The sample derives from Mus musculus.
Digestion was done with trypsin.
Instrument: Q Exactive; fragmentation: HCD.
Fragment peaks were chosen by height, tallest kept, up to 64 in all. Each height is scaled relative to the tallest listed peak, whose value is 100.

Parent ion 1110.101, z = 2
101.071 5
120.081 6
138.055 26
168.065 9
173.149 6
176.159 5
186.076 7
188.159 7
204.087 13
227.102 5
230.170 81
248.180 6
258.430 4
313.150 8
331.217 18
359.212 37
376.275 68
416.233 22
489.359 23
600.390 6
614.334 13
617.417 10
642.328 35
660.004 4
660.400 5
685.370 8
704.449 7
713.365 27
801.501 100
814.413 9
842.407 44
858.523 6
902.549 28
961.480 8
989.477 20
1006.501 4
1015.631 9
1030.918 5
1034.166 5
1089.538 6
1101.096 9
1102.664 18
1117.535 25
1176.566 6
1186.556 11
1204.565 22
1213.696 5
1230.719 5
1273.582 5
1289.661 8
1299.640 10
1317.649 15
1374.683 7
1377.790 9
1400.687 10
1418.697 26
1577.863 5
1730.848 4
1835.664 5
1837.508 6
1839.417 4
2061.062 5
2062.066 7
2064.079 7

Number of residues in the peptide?
Its length is 16 residues.

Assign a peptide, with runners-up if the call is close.
  (+229.16)-EGPEAEFQSLTPSQIK(+229.16) | 99%

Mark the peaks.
{"y1": 376.28, "y2": 489.36, "y3": 617.42, "y4": 704.45, "y5": 801.50, "y6": 902.55, "y7": 1015.63, "y8": 1102.66, "y9": 1230.72, "y10": 1377.79, "y12": 1577.86, "b1": 359.21, "b2": 416.23, "b4": 642.33, "b5": 713.37, "b6": 842.41, "b7": 989.48, "b8": 1117.54, "b9": 1204.57, "b10": 1317.65, "b11": 1418.70, "b14": 1730.85, "y3-NH3": 600.39, "y9-NH3": 1213.70, "b9-H2O": 1186.56, "b10-H2O": 1299.64, "b11-H2O": 1400.69, "a1": 331.22, "a4": 614.33, "a5": 685.37, "a6": 814.41, "a7": 961.48, "a8": 1089.54, "a9": 1176.57, "a10": 1289.66, "precursor-H2O++": 1101.10, "int PE": 227.10, "int PSQ": 313.15, "Imm-Q": 101.07, "Imm-F": 120.08, "whole tag": 230.17}

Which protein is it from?
Uncharacterized protein C1orf198 homolog (Q8C3W1), residues 201 to 216.

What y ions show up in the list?
y1, y2, y3, y4, y5, y6, y7, y8, y9, y10 and y12.